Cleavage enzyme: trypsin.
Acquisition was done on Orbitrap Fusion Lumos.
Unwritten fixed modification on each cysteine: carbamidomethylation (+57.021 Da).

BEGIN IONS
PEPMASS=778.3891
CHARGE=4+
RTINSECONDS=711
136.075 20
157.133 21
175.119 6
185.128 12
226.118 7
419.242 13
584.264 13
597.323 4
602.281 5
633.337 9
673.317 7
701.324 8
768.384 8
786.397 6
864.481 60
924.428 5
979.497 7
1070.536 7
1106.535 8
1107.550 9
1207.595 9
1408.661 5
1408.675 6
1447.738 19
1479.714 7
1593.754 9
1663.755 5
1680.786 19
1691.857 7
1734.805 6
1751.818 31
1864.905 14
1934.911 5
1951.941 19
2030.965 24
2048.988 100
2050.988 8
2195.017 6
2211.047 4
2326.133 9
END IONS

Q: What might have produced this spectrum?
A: ALTDSNAILYPSLASNASNHNSHVVDMLR
Conf.: confident, 99%

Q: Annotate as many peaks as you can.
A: immonium Y (136.075), a2 (157.133), y1 (175.119), b2 (185.128), y3 (419.242), b6-H2O (584.264), b6 (602.281), y5 (633.337), b7 (673.317), b8-H2O (768.384), b8 (786.397), y9 (1070.536), y20 2+ (1106.535), y10 (1207.595), y12 (1408.675), y13 (1479.714), y14 (1593.754), y15-NH3 (1663.755), y15 (1680.786), y16-NH3 (1734.805), y16 (1751.818), y17 (1864.905), y18-NH3 (1934.911), y18 (1951.941), y19-H2O (2030.965), y19 (2048.988), y20-NH3 (2195.017)

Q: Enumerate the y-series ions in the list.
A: y1, y3, y5, y9, y10, y12, y13, y14, y15, y16, y17, y18, y19 and y20.

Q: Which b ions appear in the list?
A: b2, b6, b7 and b8.

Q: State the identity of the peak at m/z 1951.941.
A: The signal at m/z 1951.941 corresponds to y18, namely the last 18 residues (SLASNASNHNSHVVDMLR), charge 1+.

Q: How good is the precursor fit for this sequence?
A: A theoretical m/z of 778.3886 puts the error at +0.7 ppm.